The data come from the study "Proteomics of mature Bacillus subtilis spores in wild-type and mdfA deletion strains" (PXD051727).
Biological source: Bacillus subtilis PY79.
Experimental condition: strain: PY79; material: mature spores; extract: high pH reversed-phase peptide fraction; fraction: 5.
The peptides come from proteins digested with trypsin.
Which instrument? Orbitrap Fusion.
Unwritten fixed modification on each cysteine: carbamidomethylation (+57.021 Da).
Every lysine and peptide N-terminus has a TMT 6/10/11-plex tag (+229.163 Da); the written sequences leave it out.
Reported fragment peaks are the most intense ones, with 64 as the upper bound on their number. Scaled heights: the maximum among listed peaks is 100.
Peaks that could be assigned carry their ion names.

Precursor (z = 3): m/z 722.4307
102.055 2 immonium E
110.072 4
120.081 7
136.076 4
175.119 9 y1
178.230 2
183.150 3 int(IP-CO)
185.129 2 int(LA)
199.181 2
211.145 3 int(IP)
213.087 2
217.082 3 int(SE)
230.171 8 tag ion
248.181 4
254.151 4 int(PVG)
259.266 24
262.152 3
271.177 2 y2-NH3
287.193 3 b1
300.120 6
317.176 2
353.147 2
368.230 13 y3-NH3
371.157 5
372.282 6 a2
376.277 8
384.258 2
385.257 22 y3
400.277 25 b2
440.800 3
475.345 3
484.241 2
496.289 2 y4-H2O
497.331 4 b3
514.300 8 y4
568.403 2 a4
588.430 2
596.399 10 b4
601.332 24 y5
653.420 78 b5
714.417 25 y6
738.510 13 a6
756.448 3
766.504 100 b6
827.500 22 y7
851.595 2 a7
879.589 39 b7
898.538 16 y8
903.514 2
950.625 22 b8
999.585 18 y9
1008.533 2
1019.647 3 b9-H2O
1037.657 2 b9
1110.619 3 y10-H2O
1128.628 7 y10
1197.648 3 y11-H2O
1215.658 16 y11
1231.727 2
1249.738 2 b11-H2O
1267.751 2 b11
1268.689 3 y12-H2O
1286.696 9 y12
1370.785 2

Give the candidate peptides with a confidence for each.
GIPVGLLASETALISEPLR (0.99)

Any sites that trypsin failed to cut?
No missed sites.